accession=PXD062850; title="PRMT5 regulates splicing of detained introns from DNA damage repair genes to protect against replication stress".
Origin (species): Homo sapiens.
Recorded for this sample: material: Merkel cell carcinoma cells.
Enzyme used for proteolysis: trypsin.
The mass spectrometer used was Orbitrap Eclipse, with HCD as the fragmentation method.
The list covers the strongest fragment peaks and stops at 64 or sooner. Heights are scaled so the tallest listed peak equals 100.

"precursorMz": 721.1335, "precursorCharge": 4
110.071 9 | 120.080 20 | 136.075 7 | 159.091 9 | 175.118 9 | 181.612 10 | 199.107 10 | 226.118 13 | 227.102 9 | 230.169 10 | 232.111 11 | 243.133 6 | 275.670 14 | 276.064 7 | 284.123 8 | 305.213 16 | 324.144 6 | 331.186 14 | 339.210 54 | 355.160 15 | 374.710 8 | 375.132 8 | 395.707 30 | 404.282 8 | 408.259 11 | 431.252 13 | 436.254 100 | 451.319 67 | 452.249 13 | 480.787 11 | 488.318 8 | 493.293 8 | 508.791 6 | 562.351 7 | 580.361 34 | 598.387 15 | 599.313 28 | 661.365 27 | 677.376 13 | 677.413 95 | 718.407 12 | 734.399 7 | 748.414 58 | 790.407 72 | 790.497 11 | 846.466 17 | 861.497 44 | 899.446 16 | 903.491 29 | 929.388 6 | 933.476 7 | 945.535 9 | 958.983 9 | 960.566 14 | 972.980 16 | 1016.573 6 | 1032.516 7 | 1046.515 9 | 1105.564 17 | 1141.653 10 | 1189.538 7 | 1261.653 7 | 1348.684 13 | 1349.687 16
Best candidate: [TMTpro]-MPQELIEASNWHGFFLPEK[TMTpro] [99%]
Elemental formula: C122[13C]14H203N27[15N]4O35S
Precursor error: -2.8 ppm
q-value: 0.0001
Species: Homo sapiens
Residues the ladder does not order: P2-Q3, E7-H12
Labelled peaks:
- 110.071: Imm-H
- 120.080: Imm-F
- 159.091: Imm-W
- 199.107: internal-PE-CO
- 226.118: internal-PQ
- 227.102: internal-PE
- 243.133: internal-EL
- 305.213: intact tag
- 324.144: internal-WH
- 339.210: y(3) 2+
- 355.160: internal-PQE
- 408.259: a(1)
- 436.254: b(1)
- 451.319: y(1)
- 562.351: y(2)-H2O
- 580.361: y(2)
- 661.365: b(3)
- 677.413: y(3)
- 790.407: b(4)
- 790.497: y(4)
- 899.446: b(13) 2+
- 903.491: b(5)
- 933.476: y(13) 2+
- 972.980: b(14) 2+
- 1016.573: b(6)
- 1046.515: b(15) 2+
- 1141.653: y(7)